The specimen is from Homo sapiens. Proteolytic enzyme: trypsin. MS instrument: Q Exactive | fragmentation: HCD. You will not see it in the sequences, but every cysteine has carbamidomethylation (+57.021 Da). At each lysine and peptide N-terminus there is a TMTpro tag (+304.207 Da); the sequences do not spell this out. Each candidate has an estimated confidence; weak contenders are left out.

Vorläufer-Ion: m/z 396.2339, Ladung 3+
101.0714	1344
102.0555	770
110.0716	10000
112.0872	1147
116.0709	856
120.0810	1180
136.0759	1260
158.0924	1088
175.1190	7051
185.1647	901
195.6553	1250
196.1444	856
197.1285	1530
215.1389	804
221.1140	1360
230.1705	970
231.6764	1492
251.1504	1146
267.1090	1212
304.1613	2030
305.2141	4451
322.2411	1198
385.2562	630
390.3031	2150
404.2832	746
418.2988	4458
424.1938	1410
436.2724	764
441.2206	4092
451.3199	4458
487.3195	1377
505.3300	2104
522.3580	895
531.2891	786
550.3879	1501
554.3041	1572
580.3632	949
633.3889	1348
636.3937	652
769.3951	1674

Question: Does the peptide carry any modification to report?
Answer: Nope.

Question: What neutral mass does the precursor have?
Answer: Taking the proton mass 1.00728 off the m/z and then multiplying by 3 gives 1185.680 Da.

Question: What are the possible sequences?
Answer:
1) ISQIHER, near certain

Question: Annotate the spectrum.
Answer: imm. H (110.0716) | y1 (175.1190) | b1 (418.2988) | intact tag (305.2141) | y3 (441.2206) | a1 (390.3031) | b2 (505.3300) | y2 (304.1613) | y6 (769.3951) | y4 (554.3041) | y3-17 (424.1938) | b2-18 (487.3195) | y3^2+ (221.1140) | b3 (633.3889) | imm. Q (101.0714) | int(HE) (267.1090) | imm. R-17 (112.0872) | int(IH) (251.1504) | y1-17 (158.0924) | imm. E (102.0555)

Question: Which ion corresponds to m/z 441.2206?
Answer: Ion y3 is the peak at m/z 441.2206: the last 3 residues (HER), charge 1+.

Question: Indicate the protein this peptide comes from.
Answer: Phosphoglucomutase-like protein 5 (PGM5, Q15124), residues 551 to 557.